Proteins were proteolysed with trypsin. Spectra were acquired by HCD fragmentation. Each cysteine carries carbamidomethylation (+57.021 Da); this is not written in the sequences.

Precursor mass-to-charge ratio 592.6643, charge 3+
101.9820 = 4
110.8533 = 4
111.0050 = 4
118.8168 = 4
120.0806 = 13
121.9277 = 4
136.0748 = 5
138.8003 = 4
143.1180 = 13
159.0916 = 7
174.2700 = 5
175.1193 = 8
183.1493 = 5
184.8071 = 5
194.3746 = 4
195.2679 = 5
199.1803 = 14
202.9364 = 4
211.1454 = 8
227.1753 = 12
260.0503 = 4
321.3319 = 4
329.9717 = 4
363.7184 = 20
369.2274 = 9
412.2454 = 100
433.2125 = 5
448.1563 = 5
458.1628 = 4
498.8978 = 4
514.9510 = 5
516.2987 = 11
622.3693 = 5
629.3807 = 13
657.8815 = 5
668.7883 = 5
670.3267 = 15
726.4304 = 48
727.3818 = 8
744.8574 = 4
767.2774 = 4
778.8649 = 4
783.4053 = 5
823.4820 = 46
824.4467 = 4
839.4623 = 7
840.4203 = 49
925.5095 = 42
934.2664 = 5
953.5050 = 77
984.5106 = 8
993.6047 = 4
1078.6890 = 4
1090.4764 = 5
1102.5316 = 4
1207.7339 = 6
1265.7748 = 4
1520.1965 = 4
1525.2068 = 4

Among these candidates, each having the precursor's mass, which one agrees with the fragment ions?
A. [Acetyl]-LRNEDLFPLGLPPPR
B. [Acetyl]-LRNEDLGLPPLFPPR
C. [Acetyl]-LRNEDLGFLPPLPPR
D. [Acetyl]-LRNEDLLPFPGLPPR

It is B, [Acetyl]-LRNEDLGLPPLFPPR.

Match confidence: almost certain
Peaks accounted for:
175.1193,y1
369.2274,y3
516.2987,y4
629.3807,y5
726.4304,y6
363.7184,y6++
823.4820,y7
412.2454,y7++
993.6047,y9
670.3267,b5
783.4053,b6
840.4203,b7
953.5050,b8
925.5095,a8
183.1493,LP-CO internal
211.1454,LP internal
120.0806,Imm-F